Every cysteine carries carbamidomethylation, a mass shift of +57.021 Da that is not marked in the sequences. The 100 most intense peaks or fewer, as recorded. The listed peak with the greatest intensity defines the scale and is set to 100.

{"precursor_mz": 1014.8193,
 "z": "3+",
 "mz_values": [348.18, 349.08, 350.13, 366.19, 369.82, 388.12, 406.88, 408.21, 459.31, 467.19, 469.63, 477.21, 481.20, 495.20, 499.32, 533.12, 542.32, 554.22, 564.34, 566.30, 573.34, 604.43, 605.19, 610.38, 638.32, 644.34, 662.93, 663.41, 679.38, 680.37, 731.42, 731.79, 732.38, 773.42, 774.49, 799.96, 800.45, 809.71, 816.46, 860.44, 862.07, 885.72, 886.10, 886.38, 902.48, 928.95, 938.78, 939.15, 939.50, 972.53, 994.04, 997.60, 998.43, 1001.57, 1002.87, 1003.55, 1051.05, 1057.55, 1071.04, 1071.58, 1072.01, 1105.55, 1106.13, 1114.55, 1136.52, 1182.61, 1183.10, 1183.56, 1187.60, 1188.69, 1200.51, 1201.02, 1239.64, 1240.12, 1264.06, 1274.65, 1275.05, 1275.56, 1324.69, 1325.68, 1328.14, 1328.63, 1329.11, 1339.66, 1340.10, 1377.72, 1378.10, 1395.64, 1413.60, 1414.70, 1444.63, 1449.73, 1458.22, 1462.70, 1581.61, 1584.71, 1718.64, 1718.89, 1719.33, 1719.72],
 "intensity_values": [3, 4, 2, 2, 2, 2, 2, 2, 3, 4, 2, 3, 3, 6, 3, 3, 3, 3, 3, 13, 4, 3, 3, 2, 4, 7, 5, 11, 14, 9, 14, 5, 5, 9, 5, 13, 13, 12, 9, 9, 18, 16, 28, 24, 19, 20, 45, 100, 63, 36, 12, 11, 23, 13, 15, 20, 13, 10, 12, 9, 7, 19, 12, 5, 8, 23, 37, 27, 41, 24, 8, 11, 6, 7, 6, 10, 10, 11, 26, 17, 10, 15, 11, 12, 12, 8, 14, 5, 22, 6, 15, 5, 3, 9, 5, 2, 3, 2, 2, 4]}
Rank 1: LDHEALHQLEEEHHHWVEEANAVAAK [0.99]
Elemental formula: C133H196N40O43; Theoretical neutral mass: 3041.4380 Da; Mass error: -0.6 ppm; Intensity explained: 42%; Backbone bonds with an ion: 20 of 25; Neutral mass: 3041.436 Da; Residues the ladder does not order: L1-D2, Q8-L9, A25-K26
Peak assignments: 348.18 (b3-18); 366.19 (b3); 459.31 (y5); 467.19 (a4); 477.21 (b4-18); 495.20 (b4); 566.30 (b5); 573.34 (y6); 644.34 (y7); 679.38 (b6); 731.42 (y13^2+); 773.42 (y8); 774.49 (y8 M+1); 799.96 (y14^2+); 816.46 (b7); 886.10 (b22^3+); 902.48 (y9); 939.15 (y24^3+); 1001.57 (y10); 1057.55 (b9); 1071.04 (b17^2+); 1182.61 (y20^2+); 1187.60 (y11); 1188.69 (y11 M+1); 1274.65 (y22^2+); 1324.69 (y12); 1325.68 (y12 M+1); 1328.14 (b22^2+); 1378.10 (b23^2+); 1413.60 (b24^2+); 1444.63 (b12); 1581.61 (b13); 1718.64 (b14)

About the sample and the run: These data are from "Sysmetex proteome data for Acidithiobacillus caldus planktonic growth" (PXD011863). Sampled organism(s): Acidithiobacillus caldus. Conditions of this sample: material: planktonic cells. The protease used was trypsin. Instrument: LTQ Orbitrap Elite. Fragment masses are of low resolution, good to about 0.5 m/z.